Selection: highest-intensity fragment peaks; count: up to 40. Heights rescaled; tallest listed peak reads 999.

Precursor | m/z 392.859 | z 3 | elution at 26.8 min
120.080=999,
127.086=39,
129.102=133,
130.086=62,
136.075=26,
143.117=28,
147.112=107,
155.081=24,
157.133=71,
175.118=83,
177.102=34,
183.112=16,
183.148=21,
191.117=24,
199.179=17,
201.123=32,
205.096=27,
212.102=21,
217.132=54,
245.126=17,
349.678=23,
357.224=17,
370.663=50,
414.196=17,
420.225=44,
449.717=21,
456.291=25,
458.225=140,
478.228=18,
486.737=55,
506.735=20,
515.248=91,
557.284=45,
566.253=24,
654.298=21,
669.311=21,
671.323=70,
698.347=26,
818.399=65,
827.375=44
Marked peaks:
y1 +K	147.112
y3 +C[+57.0215]I	420.225
y4 +H	557.284
y5 +N	671.323
y6 +F	818.399
y7 2+ +P	458.225
y8 2+ +G	486.737
y9 2+ +G	515.248
b2 +FG	205.096
y1-H2O	129.102
y1-NH3	130.086
y5-NH3	654.298
y7-NH3 2+	449.717
y8-NH3 2+	478.228
y9-NH3 2+	506.735
b7-NH3 2+	370.663
a2	177.102
int GP-CO	127.086
int GP	155.081
int GGP	212.102
int PF-CO	217.132
int PF	245.126
immonium F	120.080
Shortlist:
1. FGGPFNHC[+57.0215]IK | 99%
Modifications: carbamidomethylation on C8; Molecular formula: C54H77N15O13S; Share of listed intensity explained: 81%; Bond coverage: 8 of 9; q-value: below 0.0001; From protein: Laminin-like protein lam-2 (lam-2, Q18823); Protein positions: 726-735

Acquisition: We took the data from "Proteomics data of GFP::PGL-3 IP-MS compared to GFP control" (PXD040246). Sample: Caenorhabditis elegans. The sample: material: embryos; treatment: heat stress (26 °C); extract: GFP-Trap immunoprecipitation. Digestion protease: trypsin. Recorded with HCD fragmentation (instrument: Orbitrap Exploris 480).